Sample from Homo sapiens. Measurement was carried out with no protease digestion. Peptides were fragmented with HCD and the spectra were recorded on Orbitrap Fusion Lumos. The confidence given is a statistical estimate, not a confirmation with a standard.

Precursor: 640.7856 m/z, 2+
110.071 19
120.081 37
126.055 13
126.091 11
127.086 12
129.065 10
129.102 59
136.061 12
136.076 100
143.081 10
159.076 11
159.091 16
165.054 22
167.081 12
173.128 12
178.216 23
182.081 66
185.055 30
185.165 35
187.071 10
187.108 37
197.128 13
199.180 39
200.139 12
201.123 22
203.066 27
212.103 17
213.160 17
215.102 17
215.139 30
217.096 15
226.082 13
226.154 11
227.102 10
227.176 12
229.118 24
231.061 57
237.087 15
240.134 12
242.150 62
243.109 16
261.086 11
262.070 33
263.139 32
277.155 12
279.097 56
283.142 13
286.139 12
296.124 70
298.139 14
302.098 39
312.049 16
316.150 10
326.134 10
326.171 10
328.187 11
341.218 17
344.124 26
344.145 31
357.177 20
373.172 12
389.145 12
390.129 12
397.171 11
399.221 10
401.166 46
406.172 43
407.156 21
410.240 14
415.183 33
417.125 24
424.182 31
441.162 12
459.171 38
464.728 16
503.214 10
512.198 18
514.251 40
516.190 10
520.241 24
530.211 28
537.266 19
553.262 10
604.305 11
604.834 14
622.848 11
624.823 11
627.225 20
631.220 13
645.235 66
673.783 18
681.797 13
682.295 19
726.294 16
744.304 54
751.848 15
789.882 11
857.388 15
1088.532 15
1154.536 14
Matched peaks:
* 182.081 = y1 +Y
* 296.124 = y2 +N
* 424.182 = y3 +Q
* 537.266 = y4 +L
* 231.061 = b2 +DD
* 344.145 = b3 +I
* 459.171 = b4 +D
* 530.211 = b5 +A
* 645.235 = b6 +D
* 744.304 = b7 +V
* 857.388 = b8 +L
* 279.097 = y2-NH3
* 406.172 = y3-H2O
* 407.156 = y3-NH3
* 520.241 = y4-NH3
* 326.134 = b3-H2O
* 441.162 = b4-H2O
* 512.198 = b5-H2O
* 627.225 = b6-H2O
* 726.294 = b7-H2O
* 203.066 = a2
* 316.150 = a3
* 286.139 = int ADV
* 302.098 = int DAD
* 328.187 = int DVL
* 341.218 = int VLQ
* 399.221 = int ADVL
* 401.166 = int DADV
* 415.183 = int DIDA
* 136.076 = Y immonium
Top hit: DDIDADVLQNY, firm
Molecular formula: C54H81N13O23
Precursor error: -0.1 ppm
Bond coverage: 9 of 10
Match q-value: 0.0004
Protein's organism: Homo sapiens
Measured neutral mass: 1279.557 Da
Residues whose order the peaks leave open: none